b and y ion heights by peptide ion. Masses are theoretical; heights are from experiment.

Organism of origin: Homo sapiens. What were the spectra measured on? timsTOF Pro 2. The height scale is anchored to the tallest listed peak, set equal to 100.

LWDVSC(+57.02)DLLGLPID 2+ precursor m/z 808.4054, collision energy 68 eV
  247.129 = 12 (y2)
  300.171 = 20 (b2)
  344.182 = 100 (y3)
  415.198 = 96 (b3)
  457.266 = 22 (y4)
  514.266 = 13 (b4)
  514.287 = 12 (y5)
  601.298 = 17 (b5)
  627.371 = 14 (y6)
  740.455 = 2 (y7)
  876.356 = 18 (b7)
  989.440 = 21 (b8)
  1102.524 = 17 (b9)
  1102.545 = 13 (y10)
  1159.545 = 5 (b10)
  1272.629 = 2 (b11)

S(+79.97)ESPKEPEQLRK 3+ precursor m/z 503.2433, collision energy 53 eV
  297.048 = 25 (b2)
  303.214 = 16 (y2)
  384.080 = 17 (b3)
  385.730 = 22 (y6^2)
  416.298 = 22 (y3)
  450.251 = 23 (y7^2)
  544.357 = 100 (y4)
  673.399 = 24 (y5)
  681.308 = 10 (b11^2)
  738.271 = 15 (b6)
  770.452 = 94 (y6)
  899.495 = 38 (y7)
  1027.589 = 37 (y8)

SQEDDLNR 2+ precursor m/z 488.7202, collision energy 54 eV
  175.119 = 69 (y1)
  289.162 = 93 (y2)
  345.140 = 92 (b3)
  402.246 = 100 (y3)
  517.273 = 77 (y4)
  632.300 = 74 (y5)
  761.342 = 98 (y6)

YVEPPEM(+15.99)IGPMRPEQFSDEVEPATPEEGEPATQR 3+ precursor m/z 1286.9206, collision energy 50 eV
  175.119 = 54 (y1)
  303.178 = 31 (y2)
  392.182 = 53 (b3)
  404.225 = 83 (y3)
  475.262 = 15 (y4)
  489.234 = 45 (b4)
  557.262 = 72 (y10^2)
  572.315 = 53 (y5)
  607.786 = 80 (y11^2)
  691.831 = 49 (y13^2)
  701.358 = 24 (y6)
  715.330 = 33 (b6)
  756.352 = 48 (y14^2)
  758.379 = 59 (y7)
  862.365 = 37 (b7)
  870.408 = 34 (y16^2)
  887.422 = 49 (y8)
  971.437 = 24 (y18^2)
  975.449 = 31 (b8)
  1016.464 = 42 (y9)
  1032.471 = 14 (b9)
  1044.971 = 43 (y19^2)
  1060.477 = 70 (b18^2)
  1113.517 = 100 (y10)
  1124.998 = 32 (b19^2)
  1214.565 = 49 (y11)
  1260.564 = 22 (b11)
  1285.602 = 56 (y12)
  1300.099 = 42 (y23^2)
  1365.619 = 31 (y24^2)
  1373.622 = 28 (b24^2)
  1382.655 = 87 (y13)
  1414.146 = 15 (y25^2)
  1422.149 = 32 (b25^2)
  1442.656 = 32 (y26^2)
  1499.198 = 40 (y27^2)
  1511.697 = 49 (y14)
  1513.718 = 37 (b13)
  1551.191 = 53 (b27^2)
  1572.716 = 36 (y28^2)
  1610.766 = 18 (y15)
  1637.237 = 40 (y29^2)
  1642.760 = 7 (b14)
  1685.764 = 35 (y30^2)
  1728.268 = 29 (b31^2)
  1734.290 = 55 (y31^2)
  1739.808 = 22 (y16)
  1798.811 = 36 (y32^2)
  1854.835 = 35 (y17)
  1941.867 = 32 (y18)

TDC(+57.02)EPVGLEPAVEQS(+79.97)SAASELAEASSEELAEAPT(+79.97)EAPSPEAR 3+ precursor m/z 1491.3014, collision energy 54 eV
  175.119 = 61 (y1)
  377.113 = 45 (b3)
  472.251 = 93 (y4)
  506.155 = 39 (b4)
  559.283 = 54 (y5)
  567.745 = 45 (y10^2)
  603.208 = 44 (b5)
  656.336 = 18 (y6)
  702.276 = 30 (b6)
  703.303 = 46 (y13^2)
  727.373 = 21 (y7)
  759.298 = 46 (b7)
  872.382 = 40 (b8)
  1001.424 = 39 (b9)
  1037.430 = 48 (y9)
  1098.477 = 14 (b10)
  1111.479 = 52 (y21^2)
  1134.483 = 62 (y10)
  1169.514 = 19 (b11)
  1205.520 = 100 (y11)
  1268.583 = 7 (b12)
  1334.562 = 24 (y12)
  1390.611 = 28 (y27^2)
  1397.625 = 35 (b13)
  1405.599 = 17 (y13)
  1518.684 = 37 (y14)
  1525.684 = 15 (b14)
  1687.714 = 15 (y32^2)
  1776.769 = 16 (y16)

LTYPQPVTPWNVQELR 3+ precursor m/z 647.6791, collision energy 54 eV
  215.139 = 91 (b2)
  545.304 = 93 (y4)
  644.373 = 100 (y5)
  700.366 = 81 (b6)
  758.416 = 70 (y6)
  944.495 = 18 (y7)
  1041.548 = 47 (y8)
  1142.595 = 42 (y9)
  1338.716 = 16 (y11)

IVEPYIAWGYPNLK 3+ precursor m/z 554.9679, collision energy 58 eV
  213.160 = 42 (b2)
  260.197 = 40 (y2)
  342.202 = 37 (b3)
  374.240 = 36 (y3)
  439.255 = 78 (b4)
  471.293 = 100 (y4)
  602.318 = 49 (b5)
  634.356 = 23 (y5)
  691.377 = 70 (y6)
  877.457 = 20 (y7)
  948.494 = 11 (y8)

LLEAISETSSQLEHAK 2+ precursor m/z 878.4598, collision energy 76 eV
  218.150 = 78 (y2)
  227.175 = 71 (b2)
  355.209 = 62 (y3)
  356.218 = 72 (b3)
  427.255 = 69 (b4)
  484.251 = 25 (y4)
  540.339 = 36 (b5)
  597.336 = 45 (y5)
  627.371 = 72 (b6)
  725.394 = 48 (y6)
  756.414 = 42 (b7)
  812.426 = 49 (y7)
  899.458 = 49 (y8)
  1000.506 = 100 (y9)
  1129.548 = 49 (y10)
  1216.580 = 63 (y11)
  1329.664 = 18 (y12)
  1400.702 = 29 (y13)
  1401.711 = 50 (b13)
  1529.744 = 37 (y14)

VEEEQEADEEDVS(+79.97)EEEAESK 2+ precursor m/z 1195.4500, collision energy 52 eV
  147.113 = 89 (y1)
  229.118 = 77 (b2)
  234.145 = 57 (y2)
  358.161 = 52 (b3)
  363.187 = 38 (y3)
  434.225 = 100 (y4)
  487.203 = 70 (b4)
  563.267 = 62 (y5)
  615.262 = 88 (b5)
  692.310 = 58 (y6)
  744.305 = 85 (b6)
  815.342 = 26 (b7)
  821.352 = 90 (y7)
  930.369 = 53 (b8)
  988.351 = 50 (y8)
  1059.411 = 50 (b9)
  1087.419 = 22 (y9)
  1188.454 = 44 (b10)
  1202.446 = 23 (y10)
  1331.489 = 30 (y11)
  1460.531 = 60 (y12)
  1575.558 = 40 (y13)
  1646.595 = 8 (y14)
  1775.638 = 8 (y15)

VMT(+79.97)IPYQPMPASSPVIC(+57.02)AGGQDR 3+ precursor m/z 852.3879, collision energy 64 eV
  175.119 = 26 (y1)
  231.116 = 53 (b2)
  238.117 = 26 (y4^2)
  290.146 = 23 (y2)
  382.161 = 28 (y7^2)
  438.703 = 29 (y8^2)
  475.226 = 25 (y4)
  488.237 = 21 (y9^2)
  532.247 = 54 (y5)
  536.764 = 21 (y10^2)
  580.280 = 19 (y11^2)
  603.284 = 76 (y6)
  622.267 = 10 (b5)
  707.841 = 33 (y14^2)
  763.315 = 100 (y7)
  876.399 = 65 (y8)
  885.917 = 21 (y17^2)
  975.468 = 12 (y9)
  1015.975 = 15 (y19^2)
  1072.517 = 17 (y20^2)
  1072.520 = 21 (y10)
  1159.552 = 12 (y11)
  1228.544 = 10 (y22^2)
  1246.584 = 17 (y12)
  1309.572 = 6 (b11)
  1317.622 = 15 (y13)
  1414.674 = 26 (y14)
  1545.715 = 15 (y15)
  1770.826 = 15 (y17)

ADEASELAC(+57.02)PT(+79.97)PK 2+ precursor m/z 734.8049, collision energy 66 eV
  187.071 = 57 (b2)
  244.166 = 45 (y2)
  316.114 = 54 (b3)
  387.151 = 25 (b4)
  474.183 = 15 (b5)
  522.232 = 81 (y4)
  603.226 = 14 (b6)
  682.263 = 44 (y5)
  716.310 = 9 (b7)
  753.300 = 88 (y6)
  787.347 = 23 (b8)
  866.384 = 28 (y7)
  995.427 = 24 (y8)
  1082.459 = 100 (y9)
  1153.496 = 29 (y10)
  1282.538 = 10 (y11)
  1397.565 = 15 (y12)